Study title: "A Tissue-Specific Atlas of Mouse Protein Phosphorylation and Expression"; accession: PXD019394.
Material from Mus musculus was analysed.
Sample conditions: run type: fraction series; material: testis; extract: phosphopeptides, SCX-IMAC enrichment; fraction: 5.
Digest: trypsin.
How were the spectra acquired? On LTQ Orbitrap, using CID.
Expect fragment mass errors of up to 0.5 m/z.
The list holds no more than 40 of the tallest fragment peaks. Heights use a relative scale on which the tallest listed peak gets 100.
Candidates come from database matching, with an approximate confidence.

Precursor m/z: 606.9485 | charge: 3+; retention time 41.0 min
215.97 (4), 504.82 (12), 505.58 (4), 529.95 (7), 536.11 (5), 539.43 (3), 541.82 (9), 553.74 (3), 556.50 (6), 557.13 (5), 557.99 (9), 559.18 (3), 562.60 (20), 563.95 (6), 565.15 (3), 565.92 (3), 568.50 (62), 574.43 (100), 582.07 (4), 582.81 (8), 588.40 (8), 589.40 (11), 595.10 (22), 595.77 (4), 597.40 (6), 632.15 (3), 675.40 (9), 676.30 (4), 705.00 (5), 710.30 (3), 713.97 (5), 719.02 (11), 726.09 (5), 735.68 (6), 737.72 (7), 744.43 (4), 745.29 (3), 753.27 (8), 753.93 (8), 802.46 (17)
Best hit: TNS(+79.97)SSSS(+79.97)PVVLKEVPK
Posterior probability: 60%
Lower-ranked matches: TNSS(+79.97)SSS(+79.97)PVVLKEVPK 20%
Neutral mass: 1817.824 Da
Fragment annotation, assuming the first: y10(2+) = 588.40 | y12(2+) = 675.40 | y13(2+) = 719.02 | y14(2+) = 802.46 | b2 = 215.97 | b5 = 557.13 | b10(2+) = 553.74 | y10-H3PO4(2+) = 539.43 | y11-H3PO4(2+) = 582.81 | y9(2+) or b10-H3PO4(2+) = 504.82 | precursor-H3PO4(3+) = 574.43